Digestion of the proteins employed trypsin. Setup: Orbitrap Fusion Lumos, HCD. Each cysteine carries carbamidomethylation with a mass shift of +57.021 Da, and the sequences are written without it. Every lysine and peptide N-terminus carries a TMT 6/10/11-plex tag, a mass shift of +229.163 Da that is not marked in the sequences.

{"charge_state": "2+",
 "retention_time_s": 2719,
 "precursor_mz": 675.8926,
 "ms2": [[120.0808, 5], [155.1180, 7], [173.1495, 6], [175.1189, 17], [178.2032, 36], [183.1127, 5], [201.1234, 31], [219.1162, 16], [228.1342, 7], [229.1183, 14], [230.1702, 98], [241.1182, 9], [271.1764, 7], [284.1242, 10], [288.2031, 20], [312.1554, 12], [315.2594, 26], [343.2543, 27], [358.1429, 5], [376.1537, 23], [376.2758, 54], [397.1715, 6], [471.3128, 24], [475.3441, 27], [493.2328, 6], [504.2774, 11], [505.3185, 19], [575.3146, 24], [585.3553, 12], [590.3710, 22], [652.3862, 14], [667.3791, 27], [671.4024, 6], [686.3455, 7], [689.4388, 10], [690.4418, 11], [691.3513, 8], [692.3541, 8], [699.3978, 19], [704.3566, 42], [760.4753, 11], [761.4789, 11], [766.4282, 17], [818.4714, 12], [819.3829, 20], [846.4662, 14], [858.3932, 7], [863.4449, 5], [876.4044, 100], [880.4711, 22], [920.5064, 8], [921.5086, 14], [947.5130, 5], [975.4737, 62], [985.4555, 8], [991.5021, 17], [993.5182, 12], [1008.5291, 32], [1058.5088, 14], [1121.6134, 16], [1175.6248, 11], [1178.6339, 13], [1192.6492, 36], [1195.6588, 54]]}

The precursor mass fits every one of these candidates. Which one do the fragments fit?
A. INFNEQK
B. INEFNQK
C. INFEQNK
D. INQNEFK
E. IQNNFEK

Pick E, IQNNFEK. Number of matched b and y ions: 3 for A, 3 for B, 3 for C, 7 for D and 11 for E.

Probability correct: 0.99
Explained peaks:
y1 376.2758
y2 505.3185
y3 652.3862
y4 766.4282
y5 880.4711
y6 1008.5291
b1 343.2543
b2 471.3128
b3 585.3553
b4 699.3978
b5 846.4662
y5-NH3 863.4449
y6-NH3 991.5021
a1 315.2594
a4 671.4024
a5 818.4714
parent-NH3++ 667.3791
F immonium 120.0808
whole tag 230.1702